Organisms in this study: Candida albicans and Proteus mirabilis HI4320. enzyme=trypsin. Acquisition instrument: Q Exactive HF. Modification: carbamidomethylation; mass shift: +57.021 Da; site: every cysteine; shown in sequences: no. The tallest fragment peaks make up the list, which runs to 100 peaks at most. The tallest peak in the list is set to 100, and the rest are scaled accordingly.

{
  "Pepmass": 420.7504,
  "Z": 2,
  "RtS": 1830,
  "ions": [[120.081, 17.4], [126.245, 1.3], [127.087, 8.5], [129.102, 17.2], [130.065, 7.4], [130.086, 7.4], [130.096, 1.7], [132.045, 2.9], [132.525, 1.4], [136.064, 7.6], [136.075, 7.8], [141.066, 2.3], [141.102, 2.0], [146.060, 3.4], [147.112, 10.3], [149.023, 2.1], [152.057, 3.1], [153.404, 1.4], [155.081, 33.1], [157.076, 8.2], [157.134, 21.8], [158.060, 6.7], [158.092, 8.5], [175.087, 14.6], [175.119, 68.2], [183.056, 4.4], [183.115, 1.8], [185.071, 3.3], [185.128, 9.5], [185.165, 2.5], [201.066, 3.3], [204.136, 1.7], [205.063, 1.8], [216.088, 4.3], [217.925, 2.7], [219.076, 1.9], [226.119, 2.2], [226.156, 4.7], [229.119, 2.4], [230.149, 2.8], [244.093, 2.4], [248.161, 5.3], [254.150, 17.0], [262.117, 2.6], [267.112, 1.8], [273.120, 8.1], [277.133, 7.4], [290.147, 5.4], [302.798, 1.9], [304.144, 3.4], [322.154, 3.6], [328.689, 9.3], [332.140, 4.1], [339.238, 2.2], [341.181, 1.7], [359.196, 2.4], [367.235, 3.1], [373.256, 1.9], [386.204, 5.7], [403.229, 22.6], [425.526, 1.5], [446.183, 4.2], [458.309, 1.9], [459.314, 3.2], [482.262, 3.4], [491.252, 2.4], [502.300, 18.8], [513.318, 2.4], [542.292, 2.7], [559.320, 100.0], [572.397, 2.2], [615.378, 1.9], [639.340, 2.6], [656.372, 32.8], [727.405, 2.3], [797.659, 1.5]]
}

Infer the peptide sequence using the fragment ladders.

Since the precursor at m/z 420.7504 has charge 2+, its neutral mass is 839.486 Da.

y ladder as read from the C-terminus, with water plus a proton (19.018) as the base:
y1 175.119: +156.101 = R
y2 290.147: +115.028 = D
y3 403.229: +113.082 = L/I
y4 502.300: +99.071 = V
y5 559.320: +57.020 = G
y6 656.372: +97.052 = P
y7 727.405: +71.033 = A
From the last y ion to the intact peptide (MH+): 113.09 = L/I

This spectrum was matched to IAPGVIDR, which has a computed mass of 839.487 Da. The ladders do not distinguish L from I.

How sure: 99%
Peak assignments: 127.087 PG-28 internal; 155.081 PG internal; 157.134 a2; 158.092 y1-17; 175.119 y1; 185.128 b2; 226.119 APG internal; 229.119 ID internal; 254.150 PGV internal; 273.120 y2-17; 290.147 y2; 328.689 y6(2+); 367.235 PGVI internal; 386.204 y3-17; 403.229 y3; 482.262 PGVID internal; 502.300 y4; 542.292 y5-17; 559.320 y5; 639.340 y6-17; 656.372 y6; 727.405 y7